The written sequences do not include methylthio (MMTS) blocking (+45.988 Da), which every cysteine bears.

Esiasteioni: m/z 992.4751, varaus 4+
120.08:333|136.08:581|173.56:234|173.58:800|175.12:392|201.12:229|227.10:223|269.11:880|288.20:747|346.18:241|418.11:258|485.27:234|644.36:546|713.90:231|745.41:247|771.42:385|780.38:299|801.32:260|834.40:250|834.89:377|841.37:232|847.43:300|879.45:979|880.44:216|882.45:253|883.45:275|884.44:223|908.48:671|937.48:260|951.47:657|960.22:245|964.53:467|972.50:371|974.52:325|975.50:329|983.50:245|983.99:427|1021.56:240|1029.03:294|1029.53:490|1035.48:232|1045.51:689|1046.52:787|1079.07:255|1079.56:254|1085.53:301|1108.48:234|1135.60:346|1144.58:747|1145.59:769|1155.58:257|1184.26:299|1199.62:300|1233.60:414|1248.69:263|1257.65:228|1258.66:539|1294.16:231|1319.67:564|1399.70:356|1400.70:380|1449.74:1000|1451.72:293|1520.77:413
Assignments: 175.12 (y1); 288.20 (y2); 713.90 (y11^2); 771.42 (y12^2); 972.50 (y16^2); 1029.03 (y17^2); 1258.66 (y21^2); 1294.16 (y22^2); 1449.74 (y25^2); 1233.60 (y32^3); 269.11 (b2); 418.11 (b3); 884.44 (y14-18^2); 1199.62 (y20-17^2); 1029.53 (y17^2 13C)
Best candidate: MHCSGLAWHPDVATQMVLASEDDRLPVIQMWDLR
Estimated probability: 90%
PTMs: only the fixed ones
Error: +5.2 ppm
Share of listed intensity explained: 27%
Cleavages seen: 11 of 33
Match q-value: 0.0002
Protein: Protein transport protein Sec31A (Sec31a, Q3UPL0)
Species: Mus musculus
Observed mass: 3965.871 Da
Order not fixed by the main ion series: M1-H2, S4-H9, P10-V12, T14-V17, A19-D22, R24-D32

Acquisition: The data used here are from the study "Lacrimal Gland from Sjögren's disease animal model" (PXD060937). Taxon: Mus musculus. Cleavage enzyme: trypsin. The mass spectrometer used was Orbitrap Fusion ETD, with HCD as the fragmentation method.